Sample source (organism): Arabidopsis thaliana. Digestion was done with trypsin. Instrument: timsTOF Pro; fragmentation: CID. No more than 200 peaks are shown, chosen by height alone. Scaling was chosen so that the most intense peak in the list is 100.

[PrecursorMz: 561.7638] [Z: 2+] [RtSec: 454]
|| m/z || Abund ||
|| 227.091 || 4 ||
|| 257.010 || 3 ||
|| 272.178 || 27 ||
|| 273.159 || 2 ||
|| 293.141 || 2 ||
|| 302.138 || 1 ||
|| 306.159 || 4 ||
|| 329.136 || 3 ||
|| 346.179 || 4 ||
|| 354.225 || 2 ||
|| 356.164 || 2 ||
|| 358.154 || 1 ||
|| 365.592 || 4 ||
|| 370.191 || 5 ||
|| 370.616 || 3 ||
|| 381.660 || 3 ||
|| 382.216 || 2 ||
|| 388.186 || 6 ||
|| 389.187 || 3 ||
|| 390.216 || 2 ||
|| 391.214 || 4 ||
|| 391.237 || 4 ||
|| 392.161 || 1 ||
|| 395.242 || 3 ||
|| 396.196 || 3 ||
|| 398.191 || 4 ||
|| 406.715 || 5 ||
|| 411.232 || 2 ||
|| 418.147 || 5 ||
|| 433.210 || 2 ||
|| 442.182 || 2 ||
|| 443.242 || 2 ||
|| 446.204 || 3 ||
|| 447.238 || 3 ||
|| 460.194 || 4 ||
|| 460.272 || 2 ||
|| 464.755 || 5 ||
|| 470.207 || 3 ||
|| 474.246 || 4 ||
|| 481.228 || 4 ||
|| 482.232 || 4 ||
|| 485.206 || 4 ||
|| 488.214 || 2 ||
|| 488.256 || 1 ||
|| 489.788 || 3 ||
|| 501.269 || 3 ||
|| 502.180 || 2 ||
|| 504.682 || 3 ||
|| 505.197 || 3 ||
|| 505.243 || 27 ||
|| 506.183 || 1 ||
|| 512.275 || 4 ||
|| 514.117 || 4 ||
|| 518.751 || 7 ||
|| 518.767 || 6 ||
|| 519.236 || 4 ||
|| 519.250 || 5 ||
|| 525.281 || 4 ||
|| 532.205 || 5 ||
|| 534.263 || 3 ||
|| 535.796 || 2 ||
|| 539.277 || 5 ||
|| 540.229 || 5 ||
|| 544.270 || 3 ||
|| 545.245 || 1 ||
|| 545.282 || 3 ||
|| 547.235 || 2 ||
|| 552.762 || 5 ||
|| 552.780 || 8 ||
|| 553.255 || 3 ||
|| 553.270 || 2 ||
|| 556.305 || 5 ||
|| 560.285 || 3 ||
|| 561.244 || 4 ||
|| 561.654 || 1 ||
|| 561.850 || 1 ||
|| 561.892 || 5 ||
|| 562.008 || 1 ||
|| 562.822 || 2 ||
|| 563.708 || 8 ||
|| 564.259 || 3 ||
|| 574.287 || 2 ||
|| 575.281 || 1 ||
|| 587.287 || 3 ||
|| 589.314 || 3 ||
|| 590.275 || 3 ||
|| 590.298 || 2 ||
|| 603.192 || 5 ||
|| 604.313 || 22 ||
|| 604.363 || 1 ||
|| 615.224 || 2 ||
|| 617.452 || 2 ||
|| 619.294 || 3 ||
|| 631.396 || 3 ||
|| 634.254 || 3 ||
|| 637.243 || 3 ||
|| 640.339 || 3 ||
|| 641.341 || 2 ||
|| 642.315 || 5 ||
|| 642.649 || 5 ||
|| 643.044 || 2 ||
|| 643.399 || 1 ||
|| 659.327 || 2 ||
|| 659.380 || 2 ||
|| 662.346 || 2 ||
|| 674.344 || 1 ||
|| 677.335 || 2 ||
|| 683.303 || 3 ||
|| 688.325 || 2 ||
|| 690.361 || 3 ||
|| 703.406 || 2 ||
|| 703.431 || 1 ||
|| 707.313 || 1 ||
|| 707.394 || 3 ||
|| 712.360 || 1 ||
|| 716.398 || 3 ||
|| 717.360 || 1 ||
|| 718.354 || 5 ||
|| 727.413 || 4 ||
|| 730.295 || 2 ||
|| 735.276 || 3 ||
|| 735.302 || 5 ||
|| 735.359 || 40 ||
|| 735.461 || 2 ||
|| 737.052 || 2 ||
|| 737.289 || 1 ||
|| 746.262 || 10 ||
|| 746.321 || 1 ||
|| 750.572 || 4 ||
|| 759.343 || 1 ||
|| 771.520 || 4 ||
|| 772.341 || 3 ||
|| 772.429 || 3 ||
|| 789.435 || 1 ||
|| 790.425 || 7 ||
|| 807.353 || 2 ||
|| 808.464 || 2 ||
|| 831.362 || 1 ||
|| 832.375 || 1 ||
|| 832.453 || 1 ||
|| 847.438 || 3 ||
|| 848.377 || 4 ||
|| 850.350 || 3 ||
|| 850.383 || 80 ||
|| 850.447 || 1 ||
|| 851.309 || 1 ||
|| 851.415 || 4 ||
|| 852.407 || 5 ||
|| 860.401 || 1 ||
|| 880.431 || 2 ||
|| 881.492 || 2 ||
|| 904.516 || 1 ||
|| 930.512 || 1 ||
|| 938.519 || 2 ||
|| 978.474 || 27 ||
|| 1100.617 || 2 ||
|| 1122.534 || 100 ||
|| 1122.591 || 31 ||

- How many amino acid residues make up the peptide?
  10 residues long.

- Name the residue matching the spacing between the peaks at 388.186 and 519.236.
  Observed 131.050, residue mass 131.040, matched to methionine (M).

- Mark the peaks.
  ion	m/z
b3	273.159
b4	388.186
b4 M+1	389.187
y3	390.216
internal MVDN	460.194
internal KDMV	474.246
y8-NH3²⁺	481.228
y4-NH3	488.214
y4	505.243
b5	519.236
prec-H2O²⁺	552.762
prec-NH3²⁺	553.255
y5-NH3	587.287
y5	604.313
y6	735.359
y7-H2O	832.375
y7	850.383
y8	978.474
prec	1122.534

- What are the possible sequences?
  SGKDMVDNTR, probability 0.99